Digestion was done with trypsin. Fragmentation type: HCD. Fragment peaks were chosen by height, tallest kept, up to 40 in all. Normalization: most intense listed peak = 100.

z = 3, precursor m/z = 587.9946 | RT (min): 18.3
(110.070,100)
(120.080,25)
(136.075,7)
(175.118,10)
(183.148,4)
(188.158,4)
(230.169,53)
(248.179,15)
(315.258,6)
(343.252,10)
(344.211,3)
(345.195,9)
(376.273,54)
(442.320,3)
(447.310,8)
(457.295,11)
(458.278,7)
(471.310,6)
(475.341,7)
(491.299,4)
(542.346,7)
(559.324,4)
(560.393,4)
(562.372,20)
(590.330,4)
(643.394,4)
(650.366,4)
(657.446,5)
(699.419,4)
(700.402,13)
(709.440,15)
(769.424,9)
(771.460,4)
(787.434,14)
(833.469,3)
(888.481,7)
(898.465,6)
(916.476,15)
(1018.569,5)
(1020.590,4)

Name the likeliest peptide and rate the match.
(tmt)-DIELSEHFSVK(tmt)
Confidence in the match: 99%

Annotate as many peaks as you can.
* 110.070 = imm(H)
* 120.080 = imm(F)
* 230.169 = intact tag
* 345.195 = b1+
* 376.273 = y1+
* 458.278 = b2+
* 475.341 = y2+
* 559.324 = a3+
* 562.372 = y3+
* 700.402 = b4+
* 709.440 = y4+
* 769.424 = b5-H2O+
* 787.434 = b5+
* 888.481 = a6+
* 898.465 = b6-H2O+
* 916.476 = b6+

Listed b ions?
b1, b2, b4, b5 and b6.

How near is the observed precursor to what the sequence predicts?
Calculated m/z: 587.9978; error: -5.4 ppm.

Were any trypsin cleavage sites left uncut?
None present.

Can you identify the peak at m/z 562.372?
The ion at m/z 562.372 is y3+, corresponding to the last 3 residues (SVK), charge 1+.